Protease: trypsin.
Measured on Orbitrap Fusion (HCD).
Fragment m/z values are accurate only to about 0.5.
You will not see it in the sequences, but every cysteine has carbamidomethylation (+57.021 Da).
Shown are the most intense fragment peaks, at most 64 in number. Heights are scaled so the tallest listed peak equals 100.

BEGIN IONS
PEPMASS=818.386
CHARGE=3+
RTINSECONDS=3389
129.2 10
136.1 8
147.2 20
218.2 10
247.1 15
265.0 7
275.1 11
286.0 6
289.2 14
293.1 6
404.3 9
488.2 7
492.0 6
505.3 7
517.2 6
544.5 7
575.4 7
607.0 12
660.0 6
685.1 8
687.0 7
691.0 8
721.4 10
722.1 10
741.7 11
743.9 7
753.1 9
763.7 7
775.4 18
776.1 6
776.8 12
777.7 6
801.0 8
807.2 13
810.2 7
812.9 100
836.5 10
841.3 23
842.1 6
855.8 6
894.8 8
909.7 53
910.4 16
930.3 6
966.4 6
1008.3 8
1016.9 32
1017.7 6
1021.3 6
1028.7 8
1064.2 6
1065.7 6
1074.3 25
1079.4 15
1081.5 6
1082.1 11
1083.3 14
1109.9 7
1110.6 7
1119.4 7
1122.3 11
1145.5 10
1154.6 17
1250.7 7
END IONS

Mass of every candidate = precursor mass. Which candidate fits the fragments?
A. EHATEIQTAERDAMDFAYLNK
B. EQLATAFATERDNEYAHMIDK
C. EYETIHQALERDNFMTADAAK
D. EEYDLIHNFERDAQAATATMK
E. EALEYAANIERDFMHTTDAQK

C fits best. How many b and y ions does each candidate match? 5 for A, 1 for B, 14 for C, 4 for D and 2 for E.

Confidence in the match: 99%
Fragment annotation:
129.2 y1-H2O
136.1 imm Y
147.2 y1
218.2 y2
265.0 a2
275.1 b2-H2O
289.2 y3
293.1 b2
404.3 y4
505.3 b4-H2O
607.0 y16^3
685.1 y12^2
721.4 y19^3
741.7 y13^2
776.8 y14^2
836.5 y8-H2O
841.3 y15^2
909.7 y16^2
1016.9 y18^2
1074.3 b18-H2O^2
1083.3 b18^2 or y10
1145.5 b20-NH3^2 or b20-H2O^2